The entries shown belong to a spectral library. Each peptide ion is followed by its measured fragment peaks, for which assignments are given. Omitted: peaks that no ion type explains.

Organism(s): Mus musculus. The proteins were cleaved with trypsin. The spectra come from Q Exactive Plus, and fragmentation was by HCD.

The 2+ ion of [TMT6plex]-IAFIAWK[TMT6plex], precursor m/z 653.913
(230.169 1000) (whole tag)
(561.357 331) (b3)
(343.253 325) (b1)
(414.289 322) (b2)
(376.274 284) (y1)
(315.258 270) (a1)
(562.354 256) (y2)
(633.389 254) (y3)
(674.441 192) (b4)
(745.477 158) (b5)
(964.576 126) (y6)
(120.080 116) (imm(F))
(893.538 74) (y5)
(533.362 69) (a3)
(159.091 66) (imm(W))
(386.295 48) (a2)
(646.445 44) (a4)
(332.195 32) (internal AFI)
(219.112 29) (internal AF)
(403.233 21) (internal AFIA)
Confidence: near certain

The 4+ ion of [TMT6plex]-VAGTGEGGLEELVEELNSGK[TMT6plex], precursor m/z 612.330
(433.296 1000) (y2)
(858.449 978) (b8)
(230.170 877) (whole tag)
(520.328 812) (y3)
(259.092 686) (internal EE)
(376.275 661) (y1)
(634.371 658) (y4)
(102.055 615) (imm(E))
(615.364 420) (b5)
(558.344 369) (b4)
(243.133 361) (internal LE)
(229.118 332) (internal VE)
(241.081 322) (internal EE-H2O)
(617.343 308) (y4-NH3)
(744.407 294) (b6)
(187.071 282) (internal GE)
(329.238 274) (b1)
(457.296 274) (b3)
(372.176 272) (internal LEE)
(400.275 244) (b2)
(801.428 220) (b7)
(215.138 216) (internal LE-CO)
(747.454 196) (y5)
(971.533 191) (b9)
(358.160 161) (internal VEE)
(228.134 155) (internal LN)
(354.165 154) (internal LEE-H2O)
(185.164 151) (internal LV-CO)
(244.092 143) (internal GEG)
(201.123 140) (internal VE-CO)
(301.243 134) (a1)
(716.413 133) (a6)
(231.097 131) (internal EE-CO)
(213.159 120) (internal LV)
(540.333 118) (b4-H2O)
(1005.537 113) (y7)
(1229.620 112) (b11)
(730.428 112) (y5-NH3)
(876.497 105) (y6)
(840.438 105) (b8-H2O)
(530.349 101) (a4)
Confidence: near certain

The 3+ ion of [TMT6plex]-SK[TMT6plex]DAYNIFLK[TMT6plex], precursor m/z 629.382
(230.169 1000) (whole tag)
(395.246 908) (b3²⁺)
(569.317 882) (b6²⁺)
(376.274 630) (y1)
(489.358 385) (y2)
(636.426 360) (y3)
(120.081 323) (imm(F))
(512.296 291) (b5²⁺)
(625.857 219) (b7²⁺)
(430.764 213) (b4²⁺)
(136.075 193) (imm(Y))
(623.706 143) (parent-NH3³⁺)
(699.392 128) (b8²⁺)
(749.509 120) (y4)
(1137.624 97) (b6)
(1097.652 92) (y7)
(789.484 61) (b3)
(863.548 48) (y5)
(278.112 43) (internal YN)
(755.932 39) (b9²⁺)
Confidence: near certain

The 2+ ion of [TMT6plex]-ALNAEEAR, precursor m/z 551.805
(230.170 1000) (whole tag)
(175.119 925) (y1)
(246.155 798) (y2)
(728.412 293) (b5)
(158.092 273) (y1-NH3)
(528.334 271) (b3)
(301.207 221) (b1)
(857.454 214) (b6)
(599.370 206) (b4)
(102.055 169) (imm(E))
(414.290 152) (b2)
(375.198 145) (y3)
(229.129 137) (y2-NH3)
(273.211 127) (a1)
(112.087 112) (imm(R-NH3))
(802.397 83) (y7)
(571.371 69) (a4)
(689.317 61) (y6)
(542.796 61) (parent-H2O²⁺)
(928.483 52) (b7)
(201.086 50) (internal AE)
(386.294 30) (a2)
(157.108 28) (y1-H2O)
(575.274 28) (y5)
(315.128 28) (internal NAE)
Confidence: near certain